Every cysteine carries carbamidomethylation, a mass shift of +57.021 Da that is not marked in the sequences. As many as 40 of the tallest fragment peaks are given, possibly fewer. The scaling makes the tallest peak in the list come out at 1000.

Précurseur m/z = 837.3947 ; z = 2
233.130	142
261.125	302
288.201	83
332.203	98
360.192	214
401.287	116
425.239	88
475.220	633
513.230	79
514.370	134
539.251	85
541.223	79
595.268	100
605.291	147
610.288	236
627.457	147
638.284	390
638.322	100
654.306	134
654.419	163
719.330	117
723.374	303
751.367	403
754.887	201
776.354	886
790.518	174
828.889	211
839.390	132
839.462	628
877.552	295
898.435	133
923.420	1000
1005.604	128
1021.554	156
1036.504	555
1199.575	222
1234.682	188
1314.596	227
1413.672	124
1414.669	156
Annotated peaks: 605.291: y5 | 719.330: y6 | 776.354: y7 | 923.420: y8 | 1036.504: y9 | 1199.575: y10 | 1314.596: y11 | 1413.672: y12 | 261.125: b2 | 360.192: b3 | 475.220: b4 | 638.284: b5 | 751.367: b6 | 898.435: b7 | 233.130: a2 | 610.288: a5 | 723.374: a6 | 828.889: prec-NH3^2 | 539.251: int. DYLF | 1414.669: y12 M+1
Proposed sequence: PYVDYLFGNETEAR
Match confidence: 99%
Modified residues: none
Calculated mass: 1672.7733 Da
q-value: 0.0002
Observed mass: 1672.775 Da
Order not fixed by the main ion series: P1-Y2, E10-R14

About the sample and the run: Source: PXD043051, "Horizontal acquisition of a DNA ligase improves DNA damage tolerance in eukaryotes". The biological source of the sample is Adineta vaga. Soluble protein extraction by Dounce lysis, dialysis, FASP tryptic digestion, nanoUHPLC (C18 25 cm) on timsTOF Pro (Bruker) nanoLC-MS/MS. Sample details: material: whole animal soluble protein extract. The protease here was trypsin. The instrument used was timsTOF Pro.